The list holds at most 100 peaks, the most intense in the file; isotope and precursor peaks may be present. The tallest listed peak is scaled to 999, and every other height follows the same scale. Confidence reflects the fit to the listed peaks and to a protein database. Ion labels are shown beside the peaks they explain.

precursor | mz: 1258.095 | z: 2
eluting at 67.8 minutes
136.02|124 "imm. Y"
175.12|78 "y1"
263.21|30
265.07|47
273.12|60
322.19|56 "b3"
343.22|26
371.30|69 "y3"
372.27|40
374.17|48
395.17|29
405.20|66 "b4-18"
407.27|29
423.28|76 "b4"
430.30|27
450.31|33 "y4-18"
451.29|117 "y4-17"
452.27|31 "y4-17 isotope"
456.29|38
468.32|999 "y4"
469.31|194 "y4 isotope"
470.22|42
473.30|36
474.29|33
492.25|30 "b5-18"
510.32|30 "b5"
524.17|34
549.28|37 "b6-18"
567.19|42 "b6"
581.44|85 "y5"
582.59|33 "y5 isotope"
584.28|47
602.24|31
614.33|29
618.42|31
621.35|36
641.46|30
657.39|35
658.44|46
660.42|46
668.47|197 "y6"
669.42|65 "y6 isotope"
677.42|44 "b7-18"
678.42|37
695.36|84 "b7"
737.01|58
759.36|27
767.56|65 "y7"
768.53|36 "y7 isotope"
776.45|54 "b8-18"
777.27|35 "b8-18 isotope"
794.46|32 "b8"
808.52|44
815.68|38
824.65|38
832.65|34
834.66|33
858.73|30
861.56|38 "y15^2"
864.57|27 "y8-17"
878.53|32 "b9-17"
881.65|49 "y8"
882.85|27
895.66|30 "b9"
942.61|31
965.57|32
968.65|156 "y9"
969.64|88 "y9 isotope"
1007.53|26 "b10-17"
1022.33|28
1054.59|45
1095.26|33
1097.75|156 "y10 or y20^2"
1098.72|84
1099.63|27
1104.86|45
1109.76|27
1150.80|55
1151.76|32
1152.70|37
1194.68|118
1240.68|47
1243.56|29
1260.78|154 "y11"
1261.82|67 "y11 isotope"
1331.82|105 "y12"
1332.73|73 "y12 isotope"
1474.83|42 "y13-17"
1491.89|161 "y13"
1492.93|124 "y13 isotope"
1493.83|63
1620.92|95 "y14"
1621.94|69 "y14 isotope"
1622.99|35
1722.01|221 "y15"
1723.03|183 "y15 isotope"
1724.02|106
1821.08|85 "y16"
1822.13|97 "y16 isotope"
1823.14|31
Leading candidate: SAYTSGQVTEC(+57.02)AYESNVSLPPVR
Probability: 99%
Mods: carbamidomethylation on C11 | Elemental formula: C107H167N29O39S | From protein: SAG-related sequence SRS29A (SRS29A, S8GAG4) | Protein positions: 184-206 | Organism: Toxoplasma gondii | Observed mass: 2514.175 Da | Order not fixed by the main ion series: S1-Y3, Y13-E14, P21-V22

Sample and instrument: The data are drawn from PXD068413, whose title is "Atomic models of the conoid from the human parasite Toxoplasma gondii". The origin of the sample is Toxoplasma gondii. The peptides come from proteins digested with trypsin. Run on Orbitrap Eclipse. MS2 resolution: low (0.5 m/z tolerance).